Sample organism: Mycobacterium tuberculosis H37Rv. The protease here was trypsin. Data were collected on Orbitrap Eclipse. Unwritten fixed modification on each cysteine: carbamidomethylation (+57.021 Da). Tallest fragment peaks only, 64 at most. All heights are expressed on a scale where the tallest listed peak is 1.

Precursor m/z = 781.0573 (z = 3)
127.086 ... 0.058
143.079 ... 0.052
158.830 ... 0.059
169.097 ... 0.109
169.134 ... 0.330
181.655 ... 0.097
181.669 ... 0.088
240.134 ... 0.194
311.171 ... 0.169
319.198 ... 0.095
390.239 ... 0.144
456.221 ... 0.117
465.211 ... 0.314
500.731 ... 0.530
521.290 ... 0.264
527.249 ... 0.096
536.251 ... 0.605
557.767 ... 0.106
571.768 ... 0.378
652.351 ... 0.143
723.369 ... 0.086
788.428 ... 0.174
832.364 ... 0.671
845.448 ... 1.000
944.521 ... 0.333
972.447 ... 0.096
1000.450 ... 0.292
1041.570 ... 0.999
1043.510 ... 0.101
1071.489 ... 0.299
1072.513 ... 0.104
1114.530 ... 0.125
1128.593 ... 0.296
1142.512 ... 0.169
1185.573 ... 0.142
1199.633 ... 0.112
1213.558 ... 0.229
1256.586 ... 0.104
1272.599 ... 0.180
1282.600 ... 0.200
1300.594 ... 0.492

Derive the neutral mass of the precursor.
2340.150 Da, i.e. (m/z − 1.00728) × 3.

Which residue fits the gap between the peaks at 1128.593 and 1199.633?
The separation is 71.040, consistent with alanine (A) at residue mass 71.037.

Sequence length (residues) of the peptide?
Residue count: 25.

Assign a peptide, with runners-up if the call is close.
VRCETGEPAAAASPVGGGANVATAK - confident

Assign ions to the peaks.
- 169.097: PA internal
- 240.134: PAA internal
- 311.171: PAAA internal
- 319.198: y3
- 390.239: y4
- 465.211: b8++
- 500.731: b9++
- 521.290: y12++
- 536.251: b10++
- 571.768: b11++
- 788.428: y9
- 832.364: b7
- 845.448: y10
- 944.521: y11
- 1000.450: b9
- 1041.570: y12
- 1043.510: y23++
- 1071.489: b10
- 1114.530: a11
- 1128.593: y13
- 1142.512: b11
- 1185.573: a12
- 1199.633: y14
- 1213.558: b12
- 1272.599: a13
- 1282.600: b13-H2O
- 1300.594: b13